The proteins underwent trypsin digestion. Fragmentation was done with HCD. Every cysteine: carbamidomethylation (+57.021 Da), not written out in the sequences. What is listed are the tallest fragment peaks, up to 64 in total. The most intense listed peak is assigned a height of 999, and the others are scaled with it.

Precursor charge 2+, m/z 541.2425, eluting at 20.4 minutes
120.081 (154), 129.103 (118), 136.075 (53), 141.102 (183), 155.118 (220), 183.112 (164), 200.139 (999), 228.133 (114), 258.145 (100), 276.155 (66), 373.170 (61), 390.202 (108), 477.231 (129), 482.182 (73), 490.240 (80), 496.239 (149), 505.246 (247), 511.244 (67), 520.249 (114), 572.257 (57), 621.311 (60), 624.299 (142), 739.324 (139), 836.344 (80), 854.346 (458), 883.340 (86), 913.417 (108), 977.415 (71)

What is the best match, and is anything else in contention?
{"NIDDFSNEK": "99%"}

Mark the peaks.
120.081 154 immonium F
129.103 118 y1-H2O
136.075 53 unknown
141.102 183 unknown
155.118 220 unknown
183.112 164 unknown
200.139 999 a2
228.133 114 b2
258.145 100 y2-H2O
276.155 66 y2
373.170 61 y3-NH3
390.202 108 y3
477.231 129 y4
482.182 73 unknown
490.240 80 unknown
496.239 149 unknown
505.246 247 unknown
511.244 67 unknown
520.249 114 unknown
572.257 57 unknown
621.311 60 unknown
624.299 142 y5
739.324 139 y6
836.344 80 y7-H2O
854.346 458 y7
883.340 86 unknown
913.417 108 unknown
977.415 71 unknown

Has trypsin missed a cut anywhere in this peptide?
Missed cleavages: none.

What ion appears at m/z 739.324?
m/z 739.324 is labelled y6, which refers to the last 6 residues (DFSNEK), charge 1+.

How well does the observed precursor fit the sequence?
theoretical_mz=541.2435; error=-1.8 ppm.

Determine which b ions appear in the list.
b2.